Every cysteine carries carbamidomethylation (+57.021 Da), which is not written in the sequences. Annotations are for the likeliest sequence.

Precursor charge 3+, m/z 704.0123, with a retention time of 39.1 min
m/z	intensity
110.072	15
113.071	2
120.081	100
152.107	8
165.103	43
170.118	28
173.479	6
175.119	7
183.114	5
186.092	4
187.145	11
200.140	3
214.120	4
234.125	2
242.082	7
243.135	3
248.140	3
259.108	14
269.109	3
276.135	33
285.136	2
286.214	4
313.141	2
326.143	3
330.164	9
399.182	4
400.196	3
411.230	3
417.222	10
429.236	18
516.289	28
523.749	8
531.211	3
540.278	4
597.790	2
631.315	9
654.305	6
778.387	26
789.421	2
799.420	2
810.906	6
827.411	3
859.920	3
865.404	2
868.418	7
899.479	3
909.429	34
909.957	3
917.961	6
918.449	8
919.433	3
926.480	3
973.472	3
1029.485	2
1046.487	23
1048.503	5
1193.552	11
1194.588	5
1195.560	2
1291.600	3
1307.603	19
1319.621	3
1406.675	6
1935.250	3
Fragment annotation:
120.081: immonium F
909.429: y8
276.135: b2
516.289: y5
778.387: y7
1046.487: y9
1307.603: y11
429.236: int VDK[hydroxyisobutyryl]
110.072: immonium H
259.108: b2-NH3
1193.552: y10
417.222: y4
330.164: int DK[hydroxyisobutyryl]
631.315: y6
523.749: y9++
868.418: y14++
175.119: y1
654.305: y11++
917.961: y15++
1406.675: y12
810.906: y13++
399.182: int NFH
214.120: int VN
269.109: int HM
973.472: y16-NH3++
400.196: y4-NH3
248.140: a2
285.136: int FH
Proposed sequence: FQVDK[hydroxyisobutyryl]VNFHMFDVGGQR
Conf.: 90%
Other possibilities: none
Formula: C95H140N26O27S
Theoretical neutral mass: 2109.0102 Da
Precursor mass error: +2.3 ppm
Backbone bonds with an ion: 13 of 16
Precursor neutral mass: 2109.015 Da
Stretches of unproven order: F1-Q2, G14-Q16

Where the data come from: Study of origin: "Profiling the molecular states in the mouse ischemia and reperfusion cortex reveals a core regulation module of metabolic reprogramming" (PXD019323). This one is from Mus musculus. The proteins had been digested by trypsin. For these measurements the instrument was Q Exactive Plus and fragmentation was done by HCD.